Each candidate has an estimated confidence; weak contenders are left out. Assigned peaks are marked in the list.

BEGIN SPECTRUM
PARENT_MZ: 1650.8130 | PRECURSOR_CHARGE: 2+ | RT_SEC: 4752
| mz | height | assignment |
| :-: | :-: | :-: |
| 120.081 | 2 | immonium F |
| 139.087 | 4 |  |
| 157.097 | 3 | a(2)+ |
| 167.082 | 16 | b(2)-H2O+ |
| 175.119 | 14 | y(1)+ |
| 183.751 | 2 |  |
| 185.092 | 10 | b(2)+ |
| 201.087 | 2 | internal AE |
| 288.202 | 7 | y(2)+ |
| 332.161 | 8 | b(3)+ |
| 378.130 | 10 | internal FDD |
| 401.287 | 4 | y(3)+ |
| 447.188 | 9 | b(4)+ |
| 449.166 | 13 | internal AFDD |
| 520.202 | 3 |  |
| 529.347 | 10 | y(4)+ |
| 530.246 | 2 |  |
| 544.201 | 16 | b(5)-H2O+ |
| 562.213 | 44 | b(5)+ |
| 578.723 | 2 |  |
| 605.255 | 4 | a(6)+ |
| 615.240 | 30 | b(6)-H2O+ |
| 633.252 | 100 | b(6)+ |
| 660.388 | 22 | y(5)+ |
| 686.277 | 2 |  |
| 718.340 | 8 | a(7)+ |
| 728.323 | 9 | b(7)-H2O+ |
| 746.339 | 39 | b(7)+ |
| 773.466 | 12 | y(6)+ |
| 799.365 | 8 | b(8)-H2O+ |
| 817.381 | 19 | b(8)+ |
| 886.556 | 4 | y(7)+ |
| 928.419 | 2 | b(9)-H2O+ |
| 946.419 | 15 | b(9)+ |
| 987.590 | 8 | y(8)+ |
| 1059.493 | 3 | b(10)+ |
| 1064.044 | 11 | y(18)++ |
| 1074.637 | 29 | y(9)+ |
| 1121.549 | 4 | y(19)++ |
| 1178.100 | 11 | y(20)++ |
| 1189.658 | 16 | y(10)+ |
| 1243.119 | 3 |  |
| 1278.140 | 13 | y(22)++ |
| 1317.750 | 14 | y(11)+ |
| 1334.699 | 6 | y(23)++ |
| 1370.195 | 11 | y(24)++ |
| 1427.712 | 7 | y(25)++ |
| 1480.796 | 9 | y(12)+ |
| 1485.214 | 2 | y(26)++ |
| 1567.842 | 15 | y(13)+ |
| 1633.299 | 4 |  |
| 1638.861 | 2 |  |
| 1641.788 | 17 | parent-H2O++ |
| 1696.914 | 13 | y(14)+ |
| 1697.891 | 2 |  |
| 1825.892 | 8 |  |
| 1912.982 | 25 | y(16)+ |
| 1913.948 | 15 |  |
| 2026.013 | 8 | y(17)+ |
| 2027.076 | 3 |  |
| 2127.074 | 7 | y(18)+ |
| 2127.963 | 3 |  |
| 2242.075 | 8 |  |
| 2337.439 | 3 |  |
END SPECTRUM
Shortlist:
  [Acetyl]-AAFDDAIAELDTLSEESYKDSTLIMQLLR	very likely
Molecular formula: C144H230N34O52S; Precursor mass error: -0.1 ppm; Explained intensity: 91%; Order not shown by the fragments: A1-A2, S14-E15

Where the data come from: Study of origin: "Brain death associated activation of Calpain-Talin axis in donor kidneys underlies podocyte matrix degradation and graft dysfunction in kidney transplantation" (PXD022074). The origin of the sample is Homo sapiens. Biopsies homogenised in RIPA with inhibitors; pools of five per outcome separated by SDS-PAGE, lanes cut into horizontal slices, in-gel reduction, alkylation and trypsin digestion; nano-UHPLC-MS/MS on Q Exactive HF, label-free. The sample: run type: fraction series; material: kidney cortex biopsy, pooled; fraction: gel slice 17. The protease used was trypsin. Instrument for these spectra: Q Exactive HF.